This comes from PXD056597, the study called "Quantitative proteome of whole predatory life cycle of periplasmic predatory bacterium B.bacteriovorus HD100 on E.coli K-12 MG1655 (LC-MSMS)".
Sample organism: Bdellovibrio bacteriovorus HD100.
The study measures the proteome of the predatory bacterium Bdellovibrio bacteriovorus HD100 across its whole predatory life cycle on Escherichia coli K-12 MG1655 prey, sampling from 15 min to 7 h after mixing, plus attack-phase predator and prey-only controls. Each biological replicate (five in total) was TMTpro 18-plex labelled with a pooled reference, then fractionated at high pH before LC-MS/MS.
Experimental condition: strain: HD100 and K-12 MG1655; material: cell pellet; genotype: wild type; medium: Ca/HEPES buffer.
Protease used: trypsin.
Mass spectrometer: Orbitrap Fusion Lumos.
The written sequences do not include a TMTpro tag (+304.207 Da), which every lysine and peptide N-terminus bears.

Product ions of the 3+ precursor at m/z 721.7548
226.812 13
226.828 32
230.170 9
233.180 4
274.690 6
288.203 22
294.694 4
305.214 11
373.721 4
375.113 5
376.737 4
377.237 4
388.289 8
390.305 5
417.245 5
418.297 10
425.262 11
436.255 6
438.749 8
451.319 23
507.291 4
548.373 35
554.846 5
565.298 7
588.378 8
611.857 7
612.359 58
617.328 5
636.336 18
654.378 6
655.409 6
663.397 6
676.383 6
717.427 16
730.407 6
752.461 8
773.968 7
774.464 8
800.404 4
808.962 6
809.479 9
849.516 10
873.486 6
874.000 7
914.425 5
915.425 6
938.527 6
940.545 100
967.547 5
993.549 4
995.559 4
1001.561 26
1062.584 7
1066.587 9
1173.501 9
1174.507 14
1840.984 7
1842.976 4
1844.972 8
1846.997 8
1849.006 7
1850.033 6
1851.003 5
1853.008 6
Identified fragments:
  288.203 y2
  417.245 y3
  617.328 y5
  730.407 y6
  940.545 y8
  808.962 y11^2
  873.486 y12^2
  418.297 b1
  676.383 b3
  554.846 b4^2
  612.359 b5^2
  717.427 b7^2
  773.968 b8^2
  938.527 b11^2
  390.305 a1
  305.214 tag ion
  774.464 b8^2 13C
Peptide call: LEEKDPLLAEEIR, 99%
Theoretical neutral mass: 2162.2444 Da | Share of listed intensity explained: 40% | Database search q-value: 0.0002 | Measured neutral mass: 2162.243 Da